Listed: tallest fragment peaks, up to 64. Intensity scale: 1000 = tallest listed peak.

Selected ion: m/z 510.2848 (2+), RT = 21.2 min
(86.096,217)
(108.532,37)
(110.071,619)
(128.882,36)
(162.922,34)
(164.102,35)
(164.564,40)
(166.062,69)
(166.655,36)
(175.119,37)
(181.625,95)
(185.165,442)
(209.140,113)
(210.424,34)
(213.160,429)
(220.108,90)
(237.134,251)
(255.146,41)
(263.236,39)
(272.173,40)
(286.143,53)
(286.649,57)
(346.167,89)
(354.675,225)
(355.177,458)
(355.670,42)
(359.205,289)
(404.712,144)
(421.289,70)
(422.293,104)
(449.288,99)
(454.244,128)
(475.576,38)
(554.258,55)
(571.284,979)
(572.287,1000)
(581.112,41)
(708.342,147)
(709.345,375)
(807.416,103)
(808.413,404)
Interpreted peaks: y1 175.119 | y2 272.173 | y3 359.205 | y5 571.284 | y5^2+ 286.143 | y6 708.342 | y6^2+ 354.675 | y7 807.416 | b2 213.160 | b4 449.288 | y2-NH3 255.146 | y5-NH3 554.258 | a2 185.165 | internal-VH-CO 209.140 | internal-VH 237.134 | imm. L/I 86.096 | imm. H 110.071
First choice: IVVHPDSPR
Estimated confidence: 0.99
Modifications: none; Molecular formula: C45H74N14O13; Calculated mass: 1018.5560 Da; Error: -0.9 ppm; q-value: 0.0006; Residues whose order the peaks leave open: I1-V2, P5-D6

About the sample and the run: Source species: Arabidopsis thaliana. The sample: genotype: DCS3 overexpression (HA tag); treatment: immunoprecipitation bait DCS3 (HA tag). Digested with trypsin. Acquisition: HCD on Orbitrap Fusion.